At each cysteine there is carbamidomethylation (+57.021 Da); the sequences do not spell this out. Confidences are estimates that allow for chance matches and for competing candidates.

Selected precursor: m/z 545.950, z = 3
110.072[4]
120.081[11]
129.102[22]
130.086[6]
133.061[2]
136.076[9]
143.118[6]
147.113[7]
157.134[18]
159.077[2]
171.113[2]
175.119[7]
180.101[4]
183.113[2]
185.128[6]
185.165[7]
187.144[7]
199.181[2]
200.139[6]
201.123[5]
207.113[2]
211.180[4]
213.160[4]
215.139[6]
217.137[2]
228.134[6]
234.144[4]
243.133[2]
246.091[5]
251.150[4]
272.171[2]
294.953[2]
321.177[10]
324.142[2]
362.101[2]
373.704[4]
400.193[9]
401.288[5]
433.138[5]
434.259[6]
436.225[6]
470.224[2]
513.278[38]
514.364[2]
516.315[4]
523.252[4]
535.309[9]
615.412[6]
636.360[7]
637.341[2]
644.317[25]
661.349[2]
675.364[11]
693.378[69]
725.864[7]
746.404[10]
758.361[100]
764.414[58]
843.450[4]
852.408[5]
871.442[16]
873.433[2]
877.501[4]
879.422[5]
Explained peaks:
mz,ion
147.113,y1 +K
234.144,y2 +S
321.177,y3 +S
434.259,y4 +L
535.309,y5 +T
636.360,y6 +T
693.378,y7 +G
764.414,y8 +A
877.501,y9 +I
400.193,b3 +RQD
513.278,b4 +L
644.317,b5 +M
758.361,b6 +N
871.442,b7 +I
436.225,b7 2+
129.102,y1-H2O
130.086,y1-NH3
675.364,y7-H2O
746.404,y8-H2O
373.704,y8-H2O 2+
843.450,a7
157.134,internal IA-CO
159.077,internal GT
183.113,internal LS-H2O
185.128,internal IA
187.144,internal TL-CO
200.139,internal NI-CO
201.123,internal LS
215.139,internal TL
228.134,internal NI
246.091,internal MN
Peptide: RQDLMNIAGTTLSSK isolated at M+1
How sure: highly likely
Close rivals: none in contention
PTMs: none
Chemical formula: C67H119N21O24S
Theoretical neutral mass: 1633.8458 Da
Bond coverage: 12 of 14
Protein: T-complex protein 1 subunit beta (CCT2, P78371)
Precursor neutral mass: 1634.828 Da (M+1 peak)
Order not shown by the fragments: R1-D3

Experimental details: This sample is of Homo sapiens origin. Peptide fragmentation: HCD.